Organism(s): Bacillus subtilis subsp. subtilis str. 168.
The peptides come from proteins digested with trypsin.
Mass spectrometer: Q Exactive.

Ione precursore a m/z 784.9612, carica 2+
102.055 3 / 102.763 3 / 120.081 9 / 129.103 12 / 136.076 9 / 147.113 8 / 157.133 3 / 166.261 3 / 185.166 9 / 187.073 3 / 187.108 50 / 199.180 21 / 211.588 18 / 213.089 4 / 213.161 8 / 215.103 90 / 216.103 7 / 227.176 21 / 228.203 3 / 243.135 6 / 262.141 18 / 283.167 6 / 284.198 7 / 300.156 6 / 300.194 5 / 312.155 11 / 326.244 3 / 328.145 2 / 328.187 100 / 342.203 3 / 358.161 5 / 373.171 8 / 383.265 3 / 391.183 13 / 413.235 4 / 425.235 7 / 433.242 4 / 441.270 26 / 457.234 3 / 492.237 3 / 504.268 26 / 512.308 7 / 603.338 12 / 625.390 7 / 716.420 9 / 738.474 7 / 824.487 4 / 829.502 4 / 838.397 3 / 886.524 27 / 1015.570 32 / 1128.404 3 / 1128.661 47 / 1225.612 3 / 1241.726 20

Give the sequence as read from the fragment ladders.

The neutral mass of the precursor (m/z 784.9612, 2+) is 1567.908 Da.

Reading from the C-terminal end, the y series starts at water plus a proton (19.018):
y1 147.113: +128.095 = K
y2 262.141: +115.028 = D
y3 391.183: +129.042 = E
y4 504.268: +113.085 = L/I
y5 603.338: +99.070 = V
y6 716.420: +113.082 = L/I
y7 829.502: +113.082 = L/I
y8 886.524: +57.022 = G
y9 1015.570: +129.046 = E
y10 1128.661: +113.091 = L/I
y11 1241.726: +113.065 = L/I
From the final y ion to the whole peptide (MH+): 327.19 = a stretch that the mass alone does not identify

Reading from the N-terminal end, the b series starts at a proton (1.007):
b2 215.103: +214.096 = a gap that fits D + V (order open)
b3 328.187: +113.084 = L/I
b4 441.270: +113.083 = L/I

So far the sequence reads <214.096>LLLEGLLVLEDK, with masses in place of the unread parts. Leu and Ile weigh the same, so both are written L.

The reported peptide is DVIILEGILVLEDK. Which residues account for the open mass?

DV weighs 214.095, for the gap of 214.096.
Peptide mass: 1567.907 Da (calculated).

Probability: 99%
Assignments:
m/z 102.055: E immonium
m/z 129.103: y1-H2O
m/z 147.113: y1
m/z 185.166: int VI-CO
m/z 187.073: int EG
m/z 187.108: a2
m/z 199.180: int II-CO
m/z 213.161: int VI
m/z 215.103: b2
m/z 227.176: int II
m/z 243.135: int LE
m/z 262.141: y2
m/z 284.198: int GIL
m/z 300.156: int LEG
m/z 300.194: a3
m/z 326.244: int VII
m/z 328.187: b3
m/z 342.203: int VLE
m/z 358.161: int LED
m/z 373.171: y3-H2O
m/z 383.265: int GILV
m/z 391.183: y3
m/z 441.270: b4
m/z 504.268: y4
m/z 603.338: y5
m/z 716.420: y6
m/z 829.502: y7
m/z 886.524: y8
m/z 1015.570: y9
m/z 1128.661: y10
m/z 1241.726: y11